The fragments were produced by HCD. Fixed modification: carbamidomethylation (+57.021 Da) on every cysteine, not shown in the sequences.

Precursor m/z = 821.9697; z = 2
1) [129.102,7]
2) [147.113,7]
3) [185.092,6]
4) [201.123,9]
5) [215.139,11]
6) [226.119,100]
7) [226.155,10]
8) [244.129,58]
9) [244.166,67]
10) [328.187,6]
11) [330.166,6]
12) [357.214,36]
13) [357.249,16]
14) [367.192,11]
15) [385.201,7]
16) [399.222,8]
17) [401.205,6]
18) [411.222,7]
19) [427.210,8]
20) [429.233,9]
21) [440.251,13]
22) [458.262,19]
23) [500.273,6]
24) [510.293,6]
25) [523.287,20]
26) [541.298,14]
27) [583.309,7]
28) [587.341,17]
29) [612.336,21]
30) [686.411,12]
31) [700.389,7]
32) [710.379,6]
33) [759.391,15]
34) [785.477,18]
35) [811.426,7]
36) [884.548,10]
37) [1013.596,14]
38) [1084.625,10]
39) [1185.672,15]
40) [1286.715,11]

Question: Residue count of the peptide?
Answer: Number of residues: 15.

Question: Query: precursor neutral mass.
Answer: Neutral mass = 2 × (m/z − 1.00728) = 1641.925 Da.

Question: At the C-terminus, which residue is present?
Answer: K (lysine).

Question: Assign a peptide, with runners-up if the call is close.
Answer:
- (+43.01)-SLLTTAEVVVTEIPK | confident

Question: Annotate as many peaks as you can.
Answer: 129.102 (y1-H2O); 147.113 (y1); 201.123 (int(VT)); 215.139 (int(LT)); 226.119 (b2-H2O); 226.155 (y2-H2O); 244.129 (b2); 244.166 (y2); 328.187 (int(EVV)); 330.166 (int(VTE)); 357.214 (b3); 357.249 (y3); 399.222 (int(AEVV)); 401.205 (int(TAEV)); 429.233 (int(VVTE)); 440.251 (b4-H2O); 458.262 (b4); 541.298 (b5-H2O); 587.341 (y5); 612.336 (b6-H2O); 686.411 (y6); 759.391 (b7); 785.477 (y7); 884.548 (y8); 1013.596 (y9); 1084.625 (y10); 1185.672 (y11); 1286.715 (y12)

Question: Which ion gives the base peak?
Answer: Assignment for m/z 226.119: b2-H2O, i.e. the first 2 residues (SL), charge 1+ after loss of water.

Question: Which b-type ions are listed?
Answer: b2, b3, b4 and b7.